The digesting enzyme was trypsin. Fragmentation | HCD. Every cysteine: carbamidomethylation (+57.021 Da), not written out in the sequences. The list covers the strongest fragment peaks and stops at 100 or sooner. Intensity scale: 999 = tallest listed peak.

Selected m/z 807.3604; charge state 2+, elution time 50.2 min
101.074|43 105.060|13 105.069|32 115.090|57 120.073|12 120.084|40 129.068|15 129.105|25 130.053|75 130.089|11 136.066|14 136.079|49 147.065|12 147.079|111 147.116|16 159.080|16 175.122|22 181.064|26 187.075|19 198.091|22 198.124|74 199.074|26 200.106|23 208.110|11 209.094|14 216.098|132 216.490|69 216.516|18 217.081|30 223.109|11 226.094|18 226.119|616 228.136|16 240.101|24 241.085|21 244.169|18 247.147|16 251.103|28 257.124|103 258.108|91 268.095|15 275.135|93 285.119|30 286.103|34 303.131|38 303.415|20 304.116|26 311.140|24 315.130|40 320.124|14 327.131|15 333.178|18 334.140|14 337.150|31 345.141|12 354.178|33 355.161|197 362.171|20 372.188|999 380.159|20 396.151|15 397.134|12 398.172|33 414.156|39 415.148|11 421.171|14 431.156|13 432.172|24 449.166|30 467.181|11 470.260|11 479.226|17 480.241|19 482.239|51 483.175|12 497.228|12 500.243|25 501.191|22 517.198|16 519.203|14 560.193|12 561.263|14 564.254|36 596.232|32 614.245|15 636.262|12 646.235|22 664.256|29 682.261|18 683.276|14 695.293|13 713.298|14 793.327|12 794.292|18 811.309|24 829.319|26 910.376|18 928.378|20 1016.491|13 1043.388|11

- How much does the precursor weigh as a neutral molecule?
  1612.706 Da [(m/z − 1.00728) × 2].

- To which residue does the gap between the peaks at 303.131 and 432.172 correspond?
  Difference 129.041, in line with glutamate (E) (residue mass 129.043).

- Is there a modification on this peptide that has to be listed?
  No reportable modification.

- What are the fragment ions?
  y(2) +QQ at 275.135, y(3) +P at 372.188, y(4) +Q at 500.243, b(2) +SQ at 216.098, b(3) +S at 303.131, b(4) +E at 432.172, b(5) +S at 519.203, b(6) +Y at 682.261, y(2)-H2O at 257.124, y(2)-NH3 at 258.108, y(3)-H2O at 354.178, y(3)-NH3 at 355.161, b(2)-NH3 at 199.074, b(3)-H2O at 285.119, b(3)-NH3 at 286.103, b(4)-H2O at 414.156, b(4)-NH3 at 415.148, b(5)-H2O at 501.191, b(6)-H2O at 664.256, internal-QP-CO at 198.124, internal-SE at 217.081, internal-SY-CO at 223.109, internal-QP at 226.119, internal-SY at 251.103, internal-SES at 304.116, internal-YF at 311.140, internal-DAQ at 315.130, internal-QSE-H2O at 327.131, internal-QSE at 345.141, internal-FVD at 362.171, internal-SYF-H2O at 380.159, internal-SYF at 398.172

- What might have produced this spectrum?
  SQSESYFVDAQPQQ, 0.99